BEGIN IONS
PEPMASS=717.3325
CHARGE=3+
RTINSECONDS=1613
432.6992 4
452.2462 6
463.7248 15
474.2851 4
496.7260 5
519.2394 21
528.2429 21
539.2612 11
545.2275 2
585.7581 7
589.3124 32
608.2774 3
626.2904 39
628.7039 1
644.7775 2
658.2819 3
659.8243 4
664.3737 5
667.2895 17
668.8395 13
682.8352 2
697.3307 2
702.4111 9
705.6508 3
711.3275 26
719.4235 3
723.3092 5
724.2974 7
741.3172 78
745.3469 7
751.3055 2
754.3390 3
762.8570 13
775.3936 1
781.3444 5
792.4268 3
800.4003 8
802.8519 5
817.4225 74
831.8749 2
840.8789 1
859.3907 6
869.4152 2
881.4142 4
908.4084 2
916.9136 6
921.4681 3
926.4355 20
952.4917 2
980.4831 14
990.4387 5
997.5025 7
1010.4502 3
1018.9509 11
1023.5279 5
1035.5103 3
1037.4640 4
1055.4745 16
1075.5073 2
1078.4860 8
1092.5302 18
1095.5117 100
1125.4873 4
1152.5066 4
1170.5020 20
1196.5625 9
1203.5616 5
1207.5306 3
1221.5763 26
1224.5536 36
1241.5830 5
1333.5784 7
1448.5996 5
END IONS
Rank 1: RIGFDLDYDEK(cam)DSSYNR (confidence 90%)
Error: +2.1 ppm
Bond coverage: 10 of 16
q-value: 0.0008
Residues whose order the peaks leave open: R1-F4, S14-R17
Assignments:
- y7^2, 463.7248
- b4, 474.2851
- y8-18^2, 519.2394
- y8^2, 528.2429
- y4, 539.2612
- y9^2, 585.7581
- b5, 589.3124
- y5-18, 608.2774
- y5, 626.2904
- y10-18^2, 658.2819
- y10^2, 667.2895
- parent-18^3, 711.3275
- y6-18, 723.3092
- y6-17, 724.2974
- y6, 741.3172
- b12-17^2, 754.3390
- b12^2, 762.8570
- y12^2, 781.3444
- b7-17, 800.4003
- b7, 817.4225
- b14-18^2, 840.8789
- y7, 926.4355
- a8, 952.4917
- b8, 980.4831
- y8-18, 1037.4640
- y8, 1055.4745
- b9-17, 1078.4860
- b9, 1095.5117
- y9-18, 1152.5066
- y9, 1170.5020
- a10, 1196.5625
- b10-17, 1207.5306
- b10, 1224.5536
- y10, 1333.5784
- y11, 1448.5996

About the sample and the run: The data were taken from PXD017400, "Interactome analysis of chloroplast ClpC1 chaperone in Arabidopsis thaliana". The origin of the sample is Arabidopsis thaliana. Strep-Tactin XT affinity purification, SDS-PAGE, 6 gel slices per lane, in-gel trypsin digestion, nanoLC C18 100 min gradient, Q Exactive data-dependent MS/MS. The sample: material: rosette leaf, StrepTactin affinity eluate. Digestion protease: trypsin. Note that the instrument was Q Exactive.